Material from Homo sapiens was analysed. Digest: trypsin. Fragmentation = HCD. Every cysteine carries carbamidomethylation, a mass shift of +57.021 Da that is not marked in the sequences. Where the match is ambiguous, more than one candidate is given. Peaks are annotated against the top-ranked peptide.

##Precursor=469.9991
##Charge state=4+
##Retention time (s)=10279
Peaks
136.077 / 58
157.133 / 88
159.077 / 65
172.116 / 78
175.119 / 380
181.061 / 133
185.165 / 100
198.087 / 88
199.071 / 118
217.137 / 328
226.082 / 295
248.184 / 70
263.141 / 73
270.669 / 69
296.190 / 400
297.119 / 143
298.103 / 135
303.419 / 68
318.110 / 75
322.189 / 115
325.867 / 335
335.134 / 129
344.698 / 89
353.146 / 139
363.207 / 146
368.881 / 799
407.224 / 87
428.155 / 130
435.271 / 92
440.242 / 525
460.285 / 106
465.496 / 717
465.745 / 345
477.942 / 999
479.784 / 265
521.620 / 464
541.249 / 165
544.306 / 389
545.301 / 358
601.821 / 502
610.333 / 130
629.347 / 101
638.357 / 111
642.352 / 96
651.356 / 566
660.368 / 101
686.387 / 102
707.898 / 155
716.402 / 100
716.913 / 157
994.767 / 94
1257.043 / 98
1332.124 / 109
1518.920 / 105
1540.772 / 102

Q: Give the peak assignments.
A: 175.119 (y1), 226.082 (b2-H2O), 296.190 (y4(2+)), 297.119 (b3-H2O), 298.103 (b3-NH3), 318.110 (internal DAM), 322.189 (y2), 325.867 (y7(3+)), 344.698 (y5-H2O(2+)), 368.881 (y8(3+)), 407.224 (y9(3+)), 428.155 (b4-H2O), 435.271 (y3), 440.242 (y10(3+)), 465.496 (p-H2O(4+)), 465.745 (p-NH3(4+)), 477.942 (y11(3+)), 479.784 (y7-NH3(2+)), 521.620 (y12(3+)), 541.249 (b5-H2O), 544.306 (y8-NH3(2+)), 545.301 (y13(3+)), 601.821 (y9-NH3(2+)), 610.333 (y9(2+)), 651.356 (y10-NH3(2+)), 707.898 (y11-NH3(2+)), 716.402 (y11(2+))

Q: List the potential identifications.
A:
1. QDAMLVDELRDRLFR | near certain, 99%